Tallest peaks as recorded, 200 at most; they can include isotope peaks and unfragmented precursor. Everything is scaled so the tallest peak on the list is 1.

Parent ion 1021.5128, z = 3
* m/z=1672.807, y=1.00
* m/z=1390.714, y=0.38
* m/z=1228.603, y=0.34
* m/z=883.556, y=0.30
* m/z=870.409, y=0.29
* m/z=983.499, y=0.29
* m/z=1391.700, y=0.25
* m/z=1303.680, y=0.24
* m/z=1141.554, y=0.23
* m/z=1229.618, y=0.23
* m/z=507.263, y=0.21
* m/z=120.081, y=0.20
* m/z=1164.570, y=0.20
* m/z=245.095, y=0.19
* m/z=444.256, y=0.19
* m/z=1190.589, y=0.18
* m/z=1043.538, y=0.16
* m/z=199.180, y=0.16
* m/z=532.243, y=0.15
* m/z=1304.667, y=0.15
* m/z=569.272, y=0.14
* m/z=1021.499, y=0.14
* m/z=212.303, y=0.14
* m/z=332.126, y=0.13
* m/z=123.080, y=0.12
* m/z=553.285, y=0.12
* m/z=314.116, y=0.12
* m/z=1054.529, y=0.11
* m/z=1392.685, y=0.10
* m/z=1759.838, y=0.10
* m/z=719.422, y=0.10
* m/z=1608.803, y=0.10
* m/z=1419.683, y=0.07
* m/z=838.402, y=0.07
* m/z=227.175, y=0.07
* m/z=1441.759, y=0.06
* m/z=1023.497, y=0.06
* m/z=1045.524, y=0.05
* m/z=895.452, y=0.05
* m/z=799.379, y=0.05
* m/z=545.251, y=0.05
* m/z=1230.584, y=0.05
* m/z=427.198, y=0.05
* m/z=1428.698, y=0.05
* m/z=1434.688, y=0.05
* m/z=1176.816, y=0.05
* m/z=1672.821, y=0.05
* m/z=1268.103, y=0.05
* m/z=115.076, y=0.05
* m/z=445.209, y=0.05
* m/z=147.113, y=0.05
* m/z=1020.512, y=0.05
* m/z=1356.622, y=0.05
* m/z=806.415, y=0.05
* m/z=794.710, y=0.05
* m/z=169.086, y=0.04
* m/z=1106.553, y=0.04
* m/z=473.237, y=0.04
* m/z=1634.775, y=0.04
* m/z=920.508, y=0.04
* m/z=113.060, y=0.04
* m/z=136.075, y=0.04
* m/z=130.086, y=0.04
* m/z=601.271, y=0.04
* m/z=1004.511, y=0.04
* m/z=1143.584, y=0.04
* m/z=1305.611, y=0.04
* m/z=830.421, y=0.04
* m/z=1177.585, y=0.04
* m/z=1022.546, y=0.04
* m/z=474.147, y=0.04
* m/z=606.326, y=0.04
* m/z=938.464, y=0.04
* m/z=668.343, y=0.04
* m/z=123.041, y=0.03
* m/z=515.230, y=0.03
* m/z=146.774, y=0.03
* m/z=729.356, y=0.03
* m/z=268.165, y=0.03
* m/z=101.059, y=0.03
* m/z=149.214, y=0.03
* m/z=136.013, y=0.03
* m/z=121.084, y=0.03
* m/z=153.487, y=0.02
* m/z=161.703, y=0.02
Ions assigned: 147.113 is y1+, 569.272 is y5+, 668.343 is y6+, 799.379 is y7+, 870.409 is y8+, 983.499 is y9+, 1054.529 is y10+, 1141.554 is y11+, 1228.603 is y12+, 1428.698 is y14+, 1672.807 is y16+, 1759.838 is y17+, 227.175 is b2+, 830.421 is b8+, 1043.538 is b10+, 1190.589 is b11+, 1303.680 is b12+, 1390.714 is b13+, 1634.775 is b15+, 130.086 is y1-NH3+, 806.415 is y8-CH4SO+, 427.198 is y8-NH3++, 1608.803 is y16-CH4SO+, 199.180 is a2+, 245.095 is int PM(+15.99), 314.116 is int SPM(+15.99)-H2O, 332.126 is int SPM(+15.99), 445.209 is int LSPM(+15.99), 532.243 is int PM(+15.99)SIS, 120.081 is F immonium, 121.084 is F immonium isotope
Peptide call: ILGEDSSKNVFLSPM(+15.99)SISSALAMVFM(+15.99)GAK (98%)
Chemical formula: C134H220N32O43S3
Calculated monoisotopic mass: 3061.5174 Da
Bonds covered: 16 of 28
Order not shown by the fragments: G3-K8, N9-V10, P14-M15, S16-I17, F25-A28

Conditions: Organisms in this study: Homo sapiens and Mus musculus. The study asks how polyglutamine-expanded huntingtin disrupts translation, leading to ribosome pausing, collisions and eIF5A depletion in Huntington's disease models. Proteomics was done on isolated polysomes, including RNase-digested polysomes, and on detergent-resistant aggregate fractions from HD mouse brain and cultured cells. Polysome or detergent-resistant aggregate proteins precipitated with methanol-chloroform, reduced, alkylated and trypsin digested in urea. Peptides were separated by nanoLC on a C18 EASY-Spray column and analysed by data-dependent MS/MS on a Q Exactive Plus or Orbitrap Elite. Recorded for this sample: method: HCD, Orbitrap MS/MS peak list (MaxQuant). For digestion, trypsin was used. Where isotope peaks gave a fragment's charge, it was converted to its singly charged m/z.